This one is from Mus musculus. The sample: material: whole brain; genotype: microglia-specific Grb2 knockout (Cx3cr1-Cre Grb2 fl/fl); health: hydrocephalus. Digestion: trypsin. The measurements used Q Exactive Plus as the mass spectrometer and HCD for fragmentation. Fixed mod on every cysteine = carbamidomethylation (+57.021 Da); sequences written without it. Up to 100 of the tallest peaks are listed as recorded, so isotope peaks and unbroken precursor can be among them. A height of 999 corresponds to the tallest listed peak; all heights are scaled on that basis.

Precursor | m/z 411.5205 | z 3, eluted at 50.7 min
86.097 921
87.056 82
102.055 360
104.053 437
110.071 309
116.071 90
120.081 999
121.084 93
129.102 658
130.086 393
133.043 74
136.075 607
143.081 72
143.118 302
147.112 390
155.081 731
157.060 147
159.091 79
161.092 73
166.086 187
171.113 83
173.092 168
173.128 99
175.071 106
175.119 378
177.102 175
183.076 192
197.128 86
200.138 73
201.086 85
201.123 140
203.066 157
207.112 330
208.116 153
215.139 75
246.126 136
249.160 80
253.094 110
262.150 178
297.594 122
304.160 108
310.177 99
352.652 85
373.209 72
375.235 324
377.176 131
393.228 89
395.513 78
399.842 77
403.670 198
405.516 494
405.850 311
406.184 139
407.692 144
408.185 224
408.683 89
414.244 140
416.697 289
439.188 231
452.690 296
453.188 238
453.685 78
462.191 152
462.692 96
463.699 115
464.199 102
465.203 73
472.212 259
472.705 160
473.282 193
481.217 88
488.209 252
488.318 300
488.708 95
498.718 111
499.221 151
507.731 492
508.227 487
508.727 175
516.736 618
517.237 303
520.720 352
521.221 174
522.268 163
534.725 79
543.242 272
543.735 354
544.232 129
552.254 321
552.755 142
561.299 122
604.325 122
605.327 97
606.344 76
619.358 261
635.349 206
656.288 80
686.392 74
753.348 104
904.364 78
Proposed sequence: EAAENSLVAYK, carrying a calcium ion in place of two protons (+37.947 Da) at an undetermined site
Assignment confidence: strong
Alternatives: none found
Protein match: 14-3-3 protein epsilon (Ywhae, P62259) | Residues: 143-153 | Precursor neutral mass: 1231.540 Da
What each peak is: 86.10: imm(L/I), 87.06: imm(N), 102.06: a1+, 129.10: y1-H2O+, 130.09: y1-NH3+, 136.08: imm(Y), 147.11: y1+, 173.09: a2+, 183.08: b2-H2O+, 201.09: b2+, 310.18: y2+, 405.52: precursor-H2O+++, 405.85: precursor-H2O+++ iso1, 406.18: precursor-H2O+++ iso2, 472.21: y8-H2O++, 472.71: y8-NH3++, 481.22: y8++, 507.73: y9-H2O++, 516.74: y9++, 517.24: y9++ iso1, 552.25: y10++, 552.76: y10++ iso1